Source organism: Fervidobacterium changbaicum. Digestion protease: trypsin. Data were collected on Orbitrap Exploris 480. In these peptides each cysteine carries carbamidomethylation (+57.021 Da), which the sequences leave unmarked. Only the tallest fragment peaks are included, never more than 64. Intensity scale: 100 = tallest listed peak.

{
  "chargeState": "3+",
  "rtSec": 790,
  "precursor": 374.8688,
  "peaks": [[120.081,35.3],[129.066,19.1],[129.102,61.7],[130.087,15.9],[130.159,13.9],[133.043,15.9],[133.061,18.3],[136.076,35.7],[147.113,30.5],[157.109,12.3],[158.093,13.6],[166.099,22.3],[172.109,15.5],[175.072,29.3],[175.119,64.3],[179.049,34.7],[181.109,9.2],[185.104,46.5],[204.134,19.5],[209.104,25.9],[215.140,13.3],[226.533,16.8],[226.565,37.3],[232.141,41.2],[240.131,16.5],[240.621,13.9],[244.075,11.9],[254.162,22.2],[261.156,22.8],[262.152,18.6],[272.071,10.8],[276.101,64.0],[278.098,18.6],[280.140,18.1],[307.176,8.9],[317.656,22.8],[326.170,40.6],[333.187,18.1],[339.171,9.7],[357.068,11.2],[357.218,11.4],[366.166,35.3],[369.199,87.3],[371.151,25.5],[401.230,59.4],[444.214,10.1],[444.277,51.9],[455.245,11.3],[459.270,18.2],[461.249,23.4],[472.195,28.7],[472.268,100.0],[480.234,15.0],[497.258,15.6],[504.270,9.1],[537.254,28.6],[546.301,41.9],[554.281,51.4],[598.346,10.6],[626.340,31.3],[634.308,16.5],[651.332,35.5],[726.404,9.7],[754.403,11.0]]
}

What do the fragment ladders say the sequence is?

The precursor ion at m/z 374.8688 carries charge 3+, so its neutral mass is 1121.585 Da.

y ladder from the C-terminus, baseline water + proton = 19.018:
y1 175.119: +156.101 = R
y2 232.141: +57.022 = G
y3 369.199: +137.058 = H
y4 497.258: +128.059 = Q
y5 554.281: +57.023 = G
y6 651.332: +97.051 = P
From the last y ion to the whole peptide (MH+): 471.26 = residues not identified by this step

b ladder, read from the N-terminal end, beginning with a proton (1.007):
b2 254.162: +253.155 = perhaps P + R (order unknown)
b3 401.230: +147.068 = F
b4 472.268: +71.038 = A
b6 626.340: +154.072 = perhaps G + P (order unknown)
b7 754.403: +128.063 = Q
From the last b ion to the whole peptide (MH+, less water): 350.18 = residues not identified by this step

That gives [253.155 Da]FAPGQHGR; these steps do not settle the rest.

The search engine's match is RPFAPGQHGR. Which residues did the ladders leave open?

RP accounts for the 253.155 gap (calc. 253.154).
The peptide's calculated mass is 1121.584 Da.

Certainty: 0.99
Fragment ions: 175.119 y1 | 232.141 y2 | 369.199 y3 | 185.104 y3++ | 497.258 y4 | 554.281 y5 | 651.332 y6 | 326.170 y6++ | 254.162 b2 | 401.230 b3 | 472.268 b4 | 626.340 b6 | 754.403 b7 | 157.109 y1-H2O | 158.093 y1-NH3 | 480.234 y4-NH3 | 240.621 y4-NH3++ | 537.254 y5-NH3 | 634.308 y6-NH3 | 317.656 y6-NH3++ | 455.245 b4-NH3 | 598.346 a6 | 726.404 a7 | 120.081 imm F